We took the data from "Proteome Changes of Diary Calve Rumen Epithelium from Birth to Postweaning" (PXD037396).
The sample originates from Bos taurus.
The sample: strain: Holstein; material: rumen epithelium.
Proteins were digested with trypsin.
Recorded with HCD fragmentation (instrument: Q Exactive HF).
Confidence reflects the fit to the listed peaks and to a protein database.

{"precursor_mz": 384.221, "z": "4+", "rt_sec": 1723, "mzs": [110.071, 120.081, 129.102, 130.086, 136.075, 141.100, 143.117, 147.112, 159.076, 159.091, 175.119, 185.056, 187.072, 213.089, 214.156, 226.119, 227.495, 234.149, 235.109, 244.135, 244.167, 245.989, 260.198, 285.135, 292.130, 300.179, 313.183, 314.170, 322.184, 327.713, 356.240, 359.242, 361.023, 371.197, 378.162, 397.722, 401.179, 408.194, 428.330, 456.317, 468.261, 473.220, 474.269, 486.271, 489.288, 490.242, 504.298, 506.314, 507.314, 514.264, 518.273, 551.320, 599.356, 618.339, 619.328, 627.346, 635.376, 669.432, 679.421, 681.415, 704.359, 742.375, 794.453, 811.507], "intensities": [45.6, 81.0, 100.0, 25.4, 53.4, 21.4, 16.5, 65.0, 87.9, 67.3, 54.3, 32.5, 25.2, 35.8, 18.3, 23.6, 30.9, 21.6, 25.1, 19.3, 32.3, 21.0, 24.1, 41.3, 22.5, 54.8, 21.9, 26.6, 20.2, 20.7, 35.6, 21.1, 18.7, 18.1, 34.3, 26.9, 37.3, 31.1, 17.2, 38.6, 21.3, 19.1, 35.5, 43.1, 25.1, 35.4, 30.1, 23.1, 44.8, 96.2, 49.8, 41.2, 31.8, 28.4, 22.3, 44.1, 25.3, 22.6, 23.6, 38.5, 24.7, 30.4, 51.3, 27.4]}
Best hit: LDRELIDKYQLK
Probability correct: 99%
Monoisotopic mass: 1532.8562 Da; Bonds covered: 8 of 11; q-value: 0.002; Protein: Desmocollin-2 (DSC2, P33545); Species: Bos taurus; Observed mass: 1532.855 Da; Order not shown by the fragments: D2-E4, Y9-Q10
Fragment matches:
y1-H2O 129.10
y1-NH3 130.09
immonium Y 136.08
y1 147.11
y2 260.20
y6^2+ 397.72
internal DRE 401.18
y11^3+ 474.27
a4 486.27
b4 514.26
y4 551.32
a5 599.36
b5 627.35
y5 679.42
y6 794.45